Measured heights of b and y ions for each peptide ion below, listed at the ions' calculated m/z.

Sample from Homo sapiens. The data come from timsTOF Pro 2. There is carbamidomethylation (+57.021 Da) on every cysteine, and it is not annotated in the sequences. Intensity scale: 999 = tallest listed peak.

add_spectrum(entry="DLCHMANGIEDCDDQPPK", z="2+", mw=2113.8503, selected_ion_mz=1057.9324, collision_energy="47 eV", mz=[526.208, 389.149, 469.277, 1273.536, 584.304, 657.248, 728.285, 1103.431, 1012.434, 842.328, 341.218], i=[999, 868, 649, 556, 475, 475, 406, 356, 325, 319, 150], ion=["b(4)+", "b(3)+", "y(4)+", "y(11)+", "y(5)+", "b(5)+", "b(6)+", "y(9)+", "b(9)+", "b(7)+", "y(3)+"])

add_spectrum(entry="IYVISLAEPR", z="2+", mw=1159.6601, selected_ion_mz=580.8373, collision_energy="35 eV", mz=[672.367, 785.452, 272.172, 884.520, 376.223, 585.336, 277.155, 1047.583, 401.214, 472.251, 489.307, 576.339], i=[999, 744, 284, 196, 173, 170, 162, 144, 129, 110, 74, 52], ion=["y(6)+", "y(7)+", "y(2)+", "y(8)+", "b(3)+", "y(5)+", "b(2)+", "y(9)+", "y(3)+", "y(4)+", "b(4)+", "b(5)+"])

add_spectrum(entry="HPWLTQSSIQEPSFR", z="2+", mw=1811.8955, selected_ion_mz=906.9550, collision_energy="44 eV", mz=[506.272, 235.119, 1178.580, 1307.638, 963.489, 763.373, 1050.521, 534.282, 421.198, 635.315, 1050.537, 1279.628, 763.389, 1178.595], i=[999, 704, 674, 628, 613, 583, 560, 507, 477, 477, 348, 280, 159, 76], ion=["y(4)+", "b(2)+", "y(10)+", "b(11)+", "y(8)+", "y(6)+", "y(9)+", "b(4)+", "b(3)+", "y(5)+", "b(9)+", "y(11)+", "b(6)+", "b(10)+"])

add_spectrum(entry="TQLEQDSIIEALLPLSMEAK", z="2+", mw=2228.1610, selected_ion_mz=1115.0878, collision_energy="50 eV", mz=[775.402, 1228.606, 1001.570, 600.299, 888.486, 715.326, 1157.568, 1314.734, 1341.690, 1028.526, 472.240, 802.358, 1201.650, 915.442, 565.265, 1629.877, 1454.774, 1514.850, 1072.607], i=[999, 530, 358, 329, 317, 312, 312, 304, 296, 292, 275, 247, 230, 222, 177, 140, 127, 119, 95], ion=["y(7)+", "b(11)+", "y(9)+", "b(5)+", "y(8)+", "b(6)+", "b(10)+", "y(12)+", "b(12)+", "b(9)+", "b(4)+", "b(7)+", "y(11)+", "b(8)+", "y(5)+", "y(15)+", "b(13)+", "y(14)+", "y(10)+"])

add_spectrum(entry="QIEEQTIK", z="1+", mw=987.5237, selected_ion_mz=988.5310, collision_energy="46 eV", mz=[747.388, 628.294, 500.235, 729.341, 860.472, 842.425], i=[999, 982, 761, 704, 549, 516], ion=["y(6)+", "b(5)+", "b(4)+", "b(6)+", "y(7)+", "b(7)+"])

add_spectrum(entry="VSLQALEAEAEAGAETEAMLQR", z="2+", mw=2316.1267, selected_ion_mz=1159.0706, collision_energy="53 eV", mz=[741.414, 1505.690, 618.339, 612.372, 499.287, 941.494, 303.178, 428.250, 848.429, 1048.509, 1176.568, 1105.531, 1012.531, 1212.611, 812.451, 1576.727, 977.472, 547.302], i=[999, 957, 848, 806, 772, 730, 688, 672, 655, 613, 604, 588, 571, 571, 554, 479, 470, 428], ion=["b(7)+", "y(14)+", "y(5)+", "b(6)+", "b(5)+", "b(9)+", "y(2)+", "b(4)+", "y(7)+", "y(9)+", "y(11)+", "y(10)+", "b(10)+", "b(12)+", "b(8)+", "y(15)+", "y(8)+", "y(4)+"])

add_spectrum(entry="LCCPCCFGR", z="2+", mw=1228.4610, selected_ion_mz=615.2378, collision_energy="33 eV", mz=[796.323, 699.270, 434.153, 539.240, 1116.384, 274.122, 956.354], i=[999, 649, 585, 585, 554, 535, 235], ion=["y(6)+", "y(5)+", "b(3)+", "y(4)+", "y(8)+", "b(2)+", "y(7)+"])